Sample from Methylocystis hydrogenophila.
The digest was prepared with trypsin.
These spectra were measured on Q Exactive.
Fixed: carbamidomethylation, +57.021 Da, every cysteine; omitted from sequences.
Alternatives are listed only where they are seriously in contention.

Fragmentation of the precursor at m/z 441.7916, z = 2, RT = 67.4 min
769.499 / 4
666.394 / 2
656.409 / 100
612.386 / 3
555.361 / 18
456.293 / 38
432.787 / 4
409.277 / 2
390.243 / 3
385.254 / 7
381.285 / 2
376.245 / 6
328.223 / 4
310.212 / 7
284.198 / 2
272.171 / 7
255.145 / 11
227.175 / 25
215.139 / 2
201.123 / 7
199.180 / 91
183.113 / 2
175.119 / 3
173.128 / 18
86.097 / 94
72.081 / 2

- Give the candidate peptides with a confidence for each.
  1. LITVALPR - 99%

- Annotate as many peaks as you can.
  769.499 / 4 y7+
666.394 / 2 unassigned
656.409 / 100 y6+
612.386 / 3 unassigned
555.361 / 18 y5+
456.293 / 38 y4+
432.787 / 4 parent-H2O++
409.277 / 2 b4-H2O+
390.243 / 3 unassigned
385.254 / 7 y3+
381.285 / 2 unassigned
376.245 / 6 y7-H2O++
328.223 / 4 b3+
310.212 / 7 b3-H2O+
284.198 / 2 int VAL
272.171 / 7 y2+
255.145 / 11 y2-NH3+
227.175 / 25 b2+
215.139 / 2 int IT
201.123 / 7 int TV
199.180 / 91 a2+
183.113 / 2 int TV-H2O
175.119 / 3 y1+
173.128 / 18 int TV-CO
86.097 / 94 imm(L/I)
72.081 / 2 imm(V)

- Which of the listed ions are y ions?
  y1, y2, y3, y4, y5, y6 and y7.

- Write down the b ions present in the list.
  b2 and b3.

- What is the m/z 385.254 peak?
  You are looking at y3+ at m/z 385.254, which corresponds to the last 3 residues (LPR), charge 1+.

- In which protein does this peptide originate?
  Large ribosomal subunit protein uL5 (rplE, A0A9W6GXB0, Methylocystis echinoides), residues 137 to 144 (shared; other genes: 1).